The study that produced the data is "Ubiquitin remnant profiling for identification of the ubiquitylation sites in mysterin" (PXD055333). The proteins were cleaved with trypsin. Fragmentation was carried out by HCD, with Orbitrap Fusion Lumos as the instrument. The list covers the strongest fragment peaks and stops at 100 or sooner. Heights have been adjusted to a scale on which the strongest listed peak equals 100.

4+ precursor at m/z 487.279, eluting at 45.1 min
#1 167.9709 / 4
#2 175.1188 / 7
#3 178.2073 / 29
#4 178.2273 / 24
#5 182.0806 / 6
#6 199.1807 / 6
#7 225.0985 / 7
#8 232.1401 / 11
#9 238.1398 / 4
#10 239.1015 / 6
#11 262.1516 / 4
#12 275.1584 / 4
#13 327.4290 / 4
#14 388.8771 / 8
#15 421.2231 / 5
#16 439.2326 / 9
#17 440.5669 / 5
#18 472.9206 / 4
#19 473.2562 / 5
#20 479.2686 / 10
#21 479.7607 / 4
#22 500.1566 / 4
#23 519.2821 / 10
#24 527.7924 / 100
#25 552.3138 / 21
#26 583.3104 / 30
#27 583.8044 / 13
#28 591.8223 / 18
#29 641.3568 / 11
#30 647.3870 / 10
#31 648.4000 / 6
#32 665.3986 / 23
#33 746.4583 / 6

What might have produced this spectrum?
SHTILLVQPTK[GG]RPEGR
Match probability: 99%

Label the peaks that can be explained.
175.1188 → y1
232.1401 → y2
479.2686 → y7++
527.7924 → y8++
591.8223 → y9++
641.3568 → y10++
225.0985 → b2
439.2326 → b4
552.3138 → b5
665.3986 → b6
519.2821 → y8-NH3++
583.3104 → y9-NH3++
421.2231 → b4-H2O
647.3870 → b6-H2O
746.4583 → b7-H2O

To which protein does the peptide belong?
Enhancer of rudimentary homolog (ERH, P84090), residues 2 to 17.